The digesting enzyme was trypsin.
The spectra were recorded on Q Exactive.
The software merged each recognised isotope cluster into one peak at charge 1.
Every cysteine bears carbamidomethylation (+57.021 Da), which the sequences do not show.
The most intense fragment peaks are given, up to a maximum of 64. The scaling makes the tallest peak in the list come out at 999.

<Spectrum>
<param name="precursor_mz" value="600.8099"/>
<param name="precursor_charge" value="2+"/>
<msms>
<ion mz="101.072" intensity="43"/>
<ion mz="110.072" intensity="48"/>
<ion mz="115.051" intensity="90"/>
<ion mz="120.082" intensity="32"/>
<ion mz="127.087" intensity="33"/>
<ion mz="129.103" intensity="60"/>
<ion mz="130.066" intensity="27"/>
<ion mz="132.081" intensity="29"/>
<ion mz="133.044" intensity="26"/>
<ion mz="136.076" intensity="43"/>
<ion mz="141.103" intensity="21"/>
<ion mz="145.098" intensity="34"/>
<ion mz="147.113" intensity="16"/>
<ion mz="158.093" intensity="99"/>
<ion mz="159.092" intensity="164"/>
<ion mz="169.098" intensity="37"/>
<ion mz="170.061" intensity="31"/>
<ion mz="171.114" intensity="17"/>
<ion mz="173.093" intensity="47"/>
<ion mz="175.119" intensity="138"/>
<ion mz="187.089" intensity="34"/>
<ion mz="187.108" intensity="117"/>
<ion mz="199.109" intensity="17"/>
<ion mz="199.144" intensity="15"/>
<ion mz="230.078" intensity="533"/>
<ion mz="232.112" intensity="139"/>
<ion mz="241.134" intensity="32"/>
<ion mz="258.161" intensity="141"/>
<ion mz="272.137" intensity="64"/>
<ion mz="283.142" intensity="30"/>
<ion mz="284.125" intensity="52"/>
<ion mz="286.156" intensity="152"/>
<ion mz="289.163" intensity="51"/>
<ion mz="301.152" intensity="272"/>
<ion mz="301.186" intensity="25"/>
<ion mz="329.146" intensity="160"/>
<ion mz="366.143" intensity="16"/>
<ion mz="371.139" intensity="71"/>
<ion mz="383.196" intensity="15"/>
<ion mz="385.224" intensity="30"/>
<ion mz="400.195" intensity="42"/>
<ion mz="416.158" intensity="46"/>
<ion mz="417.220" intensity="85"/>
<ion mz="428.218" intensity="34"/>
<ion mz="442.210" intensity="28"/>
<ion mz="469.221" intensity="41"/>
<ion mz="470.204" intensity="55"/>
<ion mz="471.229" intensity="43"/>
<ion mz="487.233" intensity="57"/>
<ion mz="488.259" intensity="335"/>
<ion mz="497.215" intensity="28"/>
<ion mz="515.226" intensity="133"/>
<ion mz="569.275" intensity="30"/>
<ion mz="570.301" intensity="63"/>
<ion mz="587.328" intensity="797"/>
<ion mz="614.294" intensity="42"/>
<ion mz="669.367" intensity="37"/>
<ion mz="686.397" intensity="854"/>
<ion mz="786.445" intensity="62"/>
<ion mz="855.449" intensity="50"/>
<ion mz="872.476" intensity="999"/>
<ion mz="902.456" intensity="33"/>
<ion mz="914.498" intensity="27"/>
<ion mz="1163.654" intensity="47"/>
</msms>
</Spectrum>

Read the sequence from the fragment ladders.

For precursor m/z 600.8099 and charge 2+: neutral mass 1199.605 Da.

y series (read from the C-terminus; start 19.018, water plus a proton):
y1 175.119: +156.101 = R
y2 289.163: +114.044 = N
y3 417.220: +128.057 = Q
y4 488.259: +71.039 = A
y5 587.328: +99.069 = V
y6 686.397: +99.069 = V
y7 872.476: +186.079 = W
The gap from the last y ion to the whole peptide (MH+) is 328.14, which corresponds to residues not identified by this step

Take a proton (1.007) as the start and read the b series from the N-terminus:
b ion 115.051: +114.044 = tentatively N, or G + G
b ion 230.078: +115.027 = D
b ion 329.146: +99.068 = V
b ion 515.226: +186.080 = W
b ion 614.294: +99.068 = V

Combined: [gap 114.044]DVWVVAQNR. These steps give only the mass of each gap.

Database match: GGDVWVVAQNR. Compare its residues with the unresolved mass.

114.044: GG, 114.043 by calculation
Its calculated mass is 1199.605 Da, and the precursor gives 1199.605.

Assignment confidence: 0.99
Identified fragments:
| m/z | ion |
|---|---|
| 101.07 | imm Q |
| 115.05 | b2 |
| 158.09 | y1-NH3 |
| 159.09 | imm W |
| 171.11 | int VA |
| 175.12 | y1 |
| 199.14 | int VV |
| 230.08 | b3 |
| 258.16 | int VW-CO |
| 272.14 | y2-NH3 |
| 286.16 | int VW |
| 289.16 | y2 |
| 301.15 | a4 |
| 329.15 | b4 |
| 385.22 | int VWV |
| 400.20 | y3-NH3 |
| 417.22 | y3 |
| 471.23 | y4-NH3 |
| 487.23 | a5 |
| 488.26 | y4 |
| 497.22 | b5-H2O |
| 515.23 | b5 |
| 570.30 | y5-NH3 |
| 587.33 | y5 |
| 614.29 | b6 |
| 669.37 | y6-NH3 |
| 686.40 | y6 |
| 855.45 | y7-NH3 |
| 872.48 | y7 |